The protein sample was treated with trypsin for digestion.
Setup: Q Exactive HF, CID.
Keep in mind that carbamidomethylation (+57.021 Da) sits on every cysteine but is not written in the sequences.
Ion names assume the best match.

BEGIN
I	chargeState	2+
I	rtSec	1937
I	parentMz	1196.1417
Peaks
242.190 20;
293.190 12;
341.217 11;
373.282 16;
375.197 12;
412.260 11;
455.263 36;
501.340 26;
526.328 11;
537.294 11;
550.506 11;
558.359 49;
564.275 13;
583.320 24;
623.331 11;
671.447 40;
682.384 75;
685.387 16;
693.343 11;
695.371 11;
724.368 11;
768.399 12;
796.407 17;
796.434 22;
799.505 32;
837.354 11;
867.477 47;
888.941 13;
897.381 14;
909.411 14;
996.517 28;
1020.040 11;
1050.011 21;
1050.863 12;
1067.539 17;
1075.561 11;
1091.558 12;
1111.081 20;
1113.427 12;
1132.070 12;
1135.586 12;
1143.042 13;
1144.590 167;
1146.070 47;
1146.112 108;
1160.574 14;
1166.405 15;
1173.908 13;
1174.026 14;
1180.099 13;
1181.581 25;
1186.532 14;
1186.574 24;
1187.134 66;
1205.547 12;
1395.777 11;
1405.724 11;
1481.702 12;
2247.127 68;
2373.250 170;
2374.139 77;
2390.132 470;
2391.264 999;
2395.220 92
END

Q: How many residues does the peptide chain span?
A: 23 residues long.

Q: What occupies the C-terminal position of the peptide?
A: It is lysine (K).

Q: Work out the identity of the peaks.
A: p 2391.264 | b7 682.384 | p-H2O^2 1187.134 | y5 558.359 | b9 867.477 | y6 671.447 | b5 455.263 | y7 799.505 | b10 996.517 | y4 501.340 | b12 1181.581 | b8 796.434 | y21^2 1111.081 | y3 373.282 | y13 1395.777 | b6-NH3 537.294

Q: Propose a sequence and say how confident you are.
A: VANAVVQNAEQGPNAEQLGQLLK
Est. probability: 0.98

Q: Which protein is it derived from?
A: Serine/threonine-protein phosphatase 6 regulatory subunit 1 (Ppp6r1, Q7TSI3), residues 470 to 492.

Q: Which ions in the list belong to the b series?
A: b5, b7, b8, b9, b10 and b12.